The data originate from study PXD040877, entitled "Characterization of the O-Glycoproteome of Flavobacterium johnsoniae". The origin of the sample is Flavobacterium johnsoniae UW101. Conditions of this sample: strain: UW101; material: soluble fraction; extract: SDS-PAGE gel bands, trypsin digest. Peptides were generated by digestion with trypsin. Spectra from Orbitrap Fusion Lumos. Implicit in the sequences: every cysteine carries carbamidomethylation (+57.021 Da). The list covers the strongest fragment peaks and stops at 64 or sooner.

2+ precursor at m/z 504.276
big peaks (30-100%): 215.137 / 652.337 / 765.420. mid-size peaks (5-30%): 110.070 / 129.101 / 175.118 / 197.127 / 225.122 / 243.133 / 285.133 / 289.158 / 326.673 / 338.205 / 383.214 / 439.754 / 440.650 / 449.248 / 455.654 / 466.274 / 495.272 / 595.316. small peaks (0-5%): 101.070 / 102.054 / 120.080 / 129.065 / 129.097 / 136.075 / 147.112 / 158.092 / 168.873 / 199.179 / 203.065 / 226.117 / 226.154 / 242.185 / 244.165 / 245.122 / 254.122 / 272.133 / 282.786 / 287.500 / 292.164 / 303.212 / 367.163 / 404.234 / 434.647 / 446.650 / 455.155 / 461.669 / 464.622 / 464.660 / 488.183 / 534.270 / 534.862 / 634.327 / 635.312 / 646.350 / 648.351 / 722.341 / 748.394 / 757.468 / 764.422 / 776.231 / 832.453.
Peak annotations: 175.12 -> y1; 303.21 -> y2; 466.27 -> y3; 595.32 -> y4; 652.34 -> y5; 326.67 -> y5^2; 765.42 -> y6; 383.21 -> y6^2; 439.75 -> y7^2; 243.13 -> b2; 158.09 -> y1-17; 449.25 -> y3-17; 289.16 -> y4-18^2; 634.33 -> y5-18; 635.31 -> y5-17; 748.39 -> y6-17; 225.12 -> b2-18; 338.21 -> b3-18; 102.05 -> a1; 215.14 -> a2; 495.27 -> parent-18^2; 292.16 -> int(YK); 136.08 -> immonium Y
Likeliest peptide: ELLGEYKR (very high)
Modified residues: none
Molecular formula: C45H74N12O14
Share of listed intensity explained: 71%
Cleavages seen: 7 of 7
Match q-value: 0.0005
Organism: Flavobacterium johnsoniae
Residues the ladder does not order: none